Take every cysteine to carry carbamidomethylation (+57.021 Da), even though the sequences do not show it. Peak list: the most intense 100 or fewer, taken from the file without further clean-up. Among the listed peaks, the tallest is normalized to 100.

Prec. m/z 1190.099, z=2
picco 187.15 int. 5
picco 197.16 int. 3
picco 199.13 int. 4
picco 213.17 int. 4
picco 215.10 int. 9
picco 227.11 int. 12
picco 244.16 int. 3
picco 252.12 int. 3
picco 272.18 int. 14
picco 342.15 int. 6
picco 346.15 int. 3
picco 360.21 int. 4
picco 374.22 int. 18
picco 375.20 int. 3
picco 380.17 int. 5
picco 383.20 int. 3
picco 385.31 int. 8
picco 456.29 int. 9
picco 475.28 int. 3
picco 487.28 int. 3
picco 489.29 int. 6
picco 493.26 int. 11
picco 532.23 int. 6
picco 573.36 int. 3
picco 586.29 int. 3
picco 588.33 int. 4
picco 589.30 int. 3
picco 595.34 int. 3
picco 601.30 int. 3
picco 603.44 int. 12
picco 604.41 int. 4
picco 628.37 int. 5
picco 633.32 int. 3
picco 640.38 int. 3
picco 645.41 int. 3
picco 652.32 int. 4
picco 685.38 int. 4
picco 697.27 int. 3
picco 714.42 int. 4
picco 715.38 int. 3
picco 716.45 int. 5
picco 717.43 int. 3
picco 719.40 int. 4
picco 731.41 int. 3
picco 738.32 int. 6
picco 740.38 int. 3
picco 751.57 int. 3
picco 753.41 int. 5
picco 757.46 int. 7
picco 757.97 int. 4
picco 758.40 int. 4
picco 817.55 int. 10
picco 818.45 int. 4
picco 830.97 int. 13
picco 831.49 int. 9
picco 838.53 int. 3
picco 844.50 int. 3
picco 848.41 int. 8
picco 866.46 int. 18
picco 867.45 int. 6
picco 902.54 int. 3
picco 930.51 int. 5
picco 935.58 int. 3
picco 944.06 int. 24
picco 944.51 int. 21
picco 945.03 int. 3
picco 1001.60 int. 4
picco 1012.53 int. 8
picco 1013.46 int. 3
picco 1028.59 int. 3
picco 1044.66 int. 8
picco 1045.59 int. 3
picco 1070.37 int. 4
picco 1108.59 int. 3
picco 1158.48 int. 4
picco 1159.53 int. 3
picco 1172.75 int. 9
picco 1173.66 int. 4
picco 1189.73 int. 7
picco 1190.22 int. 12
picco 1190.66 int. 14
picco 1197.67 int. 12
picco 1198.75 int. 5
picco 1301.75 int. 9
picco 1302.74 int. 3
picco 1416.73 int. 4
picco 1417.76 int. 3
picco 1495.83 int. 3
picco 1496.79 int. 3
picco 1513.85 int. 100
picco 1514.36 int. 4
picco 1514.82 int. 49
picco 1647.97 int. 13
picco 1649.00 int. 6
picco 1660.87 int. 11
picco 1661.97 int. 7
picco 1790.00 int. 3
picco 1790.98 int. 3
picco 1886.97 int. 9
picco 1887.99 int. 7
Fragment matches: 272.18 = y2 +PR, 385.31 = y3 +L, 456.29 = y4 +A, 603.44 = y5 +F, 716.45 = y6 +L, 817.55 = y7 +T, 930.51 = y8 +L, 1044.66 = y9 +N, 1172.75 = y10 +Q, 1301.75 = y11 +E, 1416.73 = y12 +D, 1513.85 = y13 +P, 757.46 = y13(2+), 1660.87 = y14 +F, 830.97 = y14(2+), 1790.00 = y15 +E, 1886.97 = y16 +P, 944.06 = y16(2+), 1001.60 = y17(2+) +D, 215.10 = b2 +LT, 493.26 = b4 +YD, 719.40 = b6 +PE, 866.46 = b7 +F, 586.29 = y5-NH3, 1495.83 = y13-H2O, 1496.79 = y13-NH3, 197.16 = b2-H2O, 360.21 = b3-H2O, 475.28 = b4-H2O, 848.41 = b7-H2O, 187.15 = a2, 838.53 = a7, 604.41 = y5 iso1, 717.43 = y6 iso1, 818.45 = y7 iso1, 867.45 = b7 iso1, 1045.59 = y9 iso1, 1173.66 = y10 iso1, 1302.74 = y11 iso1, 1417.76 = y12 iso1, 1661.97 = y14 iso1, 1790.98 = y15 iso1, 1887.99 = y16 iso1
ID: LTYDPEFPDEQNLTLFALPR (99%)
Formula: C110H163N25O34 | Calculated monoisotopic mass: 2378.1794 Da | Backbone bonds with an ion: 17 of 19 | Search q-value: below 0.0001 | Neutral mass: 2378.183 Da | Residues whose order the peaks leave open: L1-T2, P19-R20

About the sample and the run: Sample from Nitrosopumilus maritimus SCM1. Recorded for this sample: strain: SCM1; material: whole cells; medium: trace metal clean medium with 1 mM ammonia. Peptides were generated by digestion with trypsin. These spectra were measured on Orbitrap Fusion. Fragment m/z values are accurate only to about 0.5.